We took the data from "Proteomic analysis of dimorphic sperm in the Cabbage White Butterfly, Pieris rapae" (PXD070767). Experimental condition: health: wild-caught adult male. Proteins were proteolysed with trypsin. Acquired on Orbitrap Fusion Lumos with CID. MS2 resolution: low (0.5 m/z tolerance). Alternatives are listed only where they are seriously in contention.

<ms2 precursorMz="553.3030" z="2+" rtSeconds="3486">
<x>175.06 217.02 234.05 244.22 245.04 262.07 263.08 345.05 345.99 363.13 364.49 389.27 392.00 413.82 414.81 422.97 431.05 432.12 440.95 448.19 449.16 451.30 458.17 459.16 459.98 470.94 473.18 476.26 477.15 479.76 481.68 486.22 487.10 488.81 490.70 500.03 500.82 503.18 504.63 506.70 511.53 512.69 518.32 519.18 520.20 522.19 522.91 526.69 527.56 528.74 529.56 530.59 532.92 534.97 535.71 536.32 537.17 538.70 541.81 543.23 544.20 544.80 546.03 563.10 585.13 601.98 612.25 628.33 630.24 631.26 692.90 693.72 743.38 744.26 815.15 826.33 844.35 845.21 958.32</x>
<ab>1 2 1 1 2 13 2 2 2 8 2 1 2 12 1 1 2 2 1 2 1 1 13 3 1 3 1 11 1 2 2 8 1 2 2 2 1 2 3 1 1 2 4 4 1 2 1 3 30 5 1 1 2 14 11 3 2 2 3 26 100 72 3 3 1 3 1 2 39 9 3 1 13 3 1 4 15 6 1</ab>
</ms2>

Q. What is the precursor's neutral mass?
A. 1104.591 Da, where the mass equals 2 times (m/z − 1.00728).

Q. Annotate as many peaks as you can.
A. y4 = 486.22; y5 +G = 543.23; y6 +S = 630.24; y7 +L = 743.38; y8 +T = 844.35; b2 +FN = 262.07; b3 +T = 363.13; b4 +L = 476.26; b5 +S = 563.10; y8-18 = 826.33; y8-18^2 = 413.82; b2-17 = 245.04; b4-18 = 458.17; a4 = 448.19; parent-18^2 = 544.20; b4 M+1 = 477.15; y4 M+1 = 487.10; y6 M+1 = 631.26; y7 M+1 = 744.26; y8 M+1 = 845.21

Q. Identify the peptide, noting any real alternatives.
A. FNTLSGPTLR
Certainty: 99%
Alternative assignments: n/a

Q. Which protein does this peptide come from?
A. Uncharacterized protein (A0A220K8N9), residues 93 to 102.

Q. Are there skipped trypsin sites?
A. Missed cleavages: none.

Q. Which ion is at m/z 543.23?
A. The ion at m/z 543.23 is y5, corresponding to the last 5 residues (GPTLR), charge 1+.